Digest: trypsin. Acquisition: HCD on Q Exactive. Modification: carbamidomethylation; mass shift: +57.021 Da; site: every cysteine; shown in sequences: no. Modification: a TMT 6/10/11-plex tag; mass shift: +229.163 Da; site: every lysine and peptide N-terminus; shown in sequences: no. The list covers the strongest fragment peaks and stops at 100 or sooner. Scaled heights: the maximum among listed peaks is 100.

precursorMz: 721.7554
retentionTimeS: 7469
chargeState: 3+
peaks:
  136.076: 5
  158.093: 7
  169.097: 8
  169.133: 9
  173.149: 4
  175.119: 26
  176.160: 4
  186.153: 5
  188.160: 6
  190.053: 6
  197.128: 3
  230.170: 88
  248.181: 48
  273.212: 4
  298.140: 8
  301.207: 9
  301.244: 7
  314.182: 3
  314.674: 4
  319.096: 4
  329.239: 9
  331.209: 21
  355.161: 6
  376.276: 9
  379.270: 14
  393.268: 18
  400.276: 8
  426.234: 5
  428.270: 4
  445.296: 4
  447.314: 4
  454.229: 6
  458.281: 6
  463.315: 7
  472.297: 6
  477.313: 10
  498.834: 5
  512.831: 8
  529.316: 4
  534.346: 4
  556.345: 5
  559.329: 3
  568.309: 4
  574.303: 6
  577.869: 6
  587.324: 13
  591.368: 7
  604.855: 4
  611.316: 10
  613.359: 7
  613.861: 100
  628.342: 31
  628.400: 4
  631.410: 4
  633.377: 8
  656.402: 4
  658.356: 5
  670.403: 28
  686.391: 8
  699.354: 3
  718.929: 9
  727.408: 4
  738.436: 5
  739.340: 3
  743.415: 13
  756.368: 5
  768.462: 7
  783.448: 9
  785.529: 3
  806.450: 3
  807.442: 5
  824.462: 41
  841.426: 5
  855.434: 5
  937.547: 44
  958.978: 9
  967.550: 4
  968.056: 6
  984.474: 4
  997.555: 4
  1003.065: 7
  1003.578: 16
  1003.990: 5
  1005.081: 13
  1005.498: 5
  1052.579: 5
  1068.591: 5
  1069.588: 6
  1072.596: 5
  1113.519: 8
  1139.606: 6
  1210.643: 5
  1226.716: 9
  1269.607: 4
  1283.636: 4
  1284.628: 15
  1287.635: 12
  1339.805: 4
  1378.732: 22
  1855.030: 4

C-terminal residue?
Arginine (R).

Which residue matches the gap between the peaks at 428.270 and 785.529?
gap=357.259; residue=lysine (K) with a TMT 6/10/11-plex tag; residue mass=357.258

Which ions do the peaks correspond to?
175.12: y1 +R | 331.21: y3 +GV | 628.34: y6 +PAE | 314.67: y6 2+ | 727.41: y7 +V | 824.46: y8 +P | 937.55: y9 +L | 1052.58: y10 +D | 1139.61: y11 +S | 1210.64: y12 +A | 1378.73: y14 +PA | 428.27: b2 +PT | 785.53: b3 +K | 393.27: b3 2+ | 477.31: b5 2+ +PA | 512.83: b6 2+ +A | 556.35: b7 2+ +S | 1226.72: b8 +D | 613.86: b8 2+ | 1339.81: b9 +L | 670.40: b9 2+ | 718.93: b10 2+ +P | 768.46: b11 2+ +V | 158.09: y1-NH3 | 314.18: y3-NH3 | 611.32: y6-NH3 | 806.45: y8-H2O | 807.44: y8-NH3 | 604.86: b8-H2O 2+ | 400.28: a2 | 169.10: int PA | 169.13: int PV-CO | 197.13: int PV | 298.14: int PAE | 355.16: int PAEG | 454.23: int PAEGV | 230.17: tag ion

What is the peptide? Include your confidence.
PTKPAASDLPVPAEGVR [99%]

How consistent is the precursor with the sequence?
Computed m/z 721.7561, giving -1.0 ppm error.

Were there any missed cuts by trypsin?
It has none.

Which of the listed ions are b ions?
b2, b3, b5, b6, b7, b8, b9, b10 and b11.